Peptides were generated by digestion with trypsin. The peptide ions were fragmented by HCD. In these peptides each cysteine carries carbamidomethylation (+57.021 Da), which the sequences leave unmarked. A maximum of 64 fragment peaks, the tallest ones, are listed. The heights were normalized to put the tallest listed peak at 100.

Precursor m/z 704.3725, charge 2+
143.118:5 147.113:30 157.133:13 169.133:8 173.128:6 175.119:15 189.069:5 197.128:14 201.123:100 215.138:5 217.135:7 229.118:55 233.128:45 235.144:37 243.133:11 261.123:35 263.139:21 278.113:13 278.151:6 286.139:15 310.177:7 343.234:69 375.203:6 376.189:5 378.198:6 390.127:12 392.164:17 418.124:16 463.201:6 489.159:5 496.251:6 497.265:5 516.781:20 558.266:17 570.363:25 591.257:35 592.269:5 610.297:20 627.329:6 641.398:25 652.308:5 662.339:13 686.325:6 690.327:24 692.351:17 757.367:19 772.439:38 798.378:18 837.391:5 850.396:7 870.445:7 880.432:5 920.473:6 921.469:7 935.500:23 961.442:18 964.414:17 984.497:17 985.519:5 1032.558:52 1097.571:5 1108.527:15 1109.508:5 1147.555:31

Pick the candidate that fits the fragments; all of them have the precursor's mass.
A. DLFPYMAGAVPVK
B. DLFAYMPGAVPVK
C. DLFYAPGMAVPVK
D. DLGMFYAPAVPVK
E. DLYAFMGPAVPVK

Final answer: A, DLFPYMAGAVPVK.

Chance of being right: 0.99
Peak labels: 147.113 y1; 201.123 a2; 229.118 b2; 343.234 y3; 376.189 b3; 392.164 PYM internal; 463.201 PYMA internal; 516.781 y10²⁺; 570.363 y6; 591.257 PYMAGA internal; 641.398 y7; 772.439 y8; 935.500 y9; 1032.558 y10
Looks chimeric with: VYYNLFNWYK [z=2] - 263.139 b2; 310.177 y2; 610.297 y4; 757.367 y5; 870.445 y6; 984.497 y7; 1147.555 y8